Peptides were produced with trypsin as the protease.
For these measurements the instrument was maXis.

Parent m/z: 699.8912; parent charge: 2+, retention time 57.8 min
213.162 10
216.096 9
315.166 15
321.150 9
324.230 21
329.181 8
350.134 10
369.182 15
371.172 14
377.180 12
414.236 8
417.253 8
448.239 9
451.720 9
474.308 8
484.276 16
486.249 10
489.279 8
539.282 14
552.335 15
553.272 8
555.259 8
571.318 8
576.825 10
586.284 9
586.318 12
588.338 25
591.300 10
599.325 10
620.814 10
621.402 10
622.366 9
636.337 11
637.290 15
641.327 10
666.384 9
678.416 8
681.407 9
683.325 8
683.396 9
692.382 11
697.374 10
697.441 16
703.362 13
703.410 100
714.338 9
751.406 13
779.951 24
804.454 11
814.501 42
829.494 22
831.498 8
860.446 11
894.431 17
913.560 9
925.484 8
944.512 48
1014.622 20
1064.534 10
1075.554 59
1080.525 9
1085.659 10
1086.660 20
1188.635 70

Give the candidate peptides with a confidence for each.
PLLMDQLNLVSR, probability 99%

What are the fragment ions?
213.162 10 unassigned
216.096 9 unassigned
315.166 15 unassigned
321.150 9 unassigned
324.230 21 b3
329.181 8 unassigned
350.134 10 unassigned
369.182 15 unassigned
371.172 14 unassigned
377.180 12 unassigned
414.236 8 internal NLVS
417.253 8 unassigned
448.239 9 unassigned
451.720 9 unassigned
474.308 8 y4
484.276 16 unassigned
486.249 10 unassigned
489.279 8 unassigned
539.282 14 unassigned
552.335 15 unassigned
553.272 8 unassigned
555.259 8 unassigned
571.318 8 y5-NH3
576.825 10 unassigned
586.284 9 unassigned
586.318 12 y10-NH3^2+
588.338 25 y5
591.300 10 unassigned
599.325 10 unassigned
620.814 10 unassigned
621.402 10 unassigned
622.366 9 unassigned
636.337 11 unassigned
637.290 15 unassigned
641.327 10 unassigned
666.384 9 unassigned
678.416 8 unassigned
681.407 9 unassigned
683.325 8 unassigned
683.396 9 unassigned
692.382 11 unassigned
697.374 10 unassigned
697.441 16 unassigned
703.362 13 unassigned
703.410 100 unassigned
714.338 9 unassigned
751.406 13 unassigned
779.951 24 unassigned
804.454 11 unassigned
814.501 42 unassigned
829.494 22 y7
831.498 8 unassigned
860.446 11 unassigned
894.431 17 unassigned
913.560 9 unassigned
925.484 8 b8
944.512 48 y8
1014.622 20 unassigned
1064.534 10 unassigned
1075.554 59 y9
1080.525 9 unassigned
1085.659 10 unassigned
1086.660 20 unassigned
1188.635 70 y10

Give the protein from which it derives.
F21J9.22 (Q9FYK8), residues 292 to 303; it is shared, with other genes numbering 5.

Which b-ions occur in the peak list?
b3 and b8.

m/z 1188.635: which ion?
m/z 1188.635 is identified as y10, representing the last 10 residues (LMDQLNLVSR), charge 1+.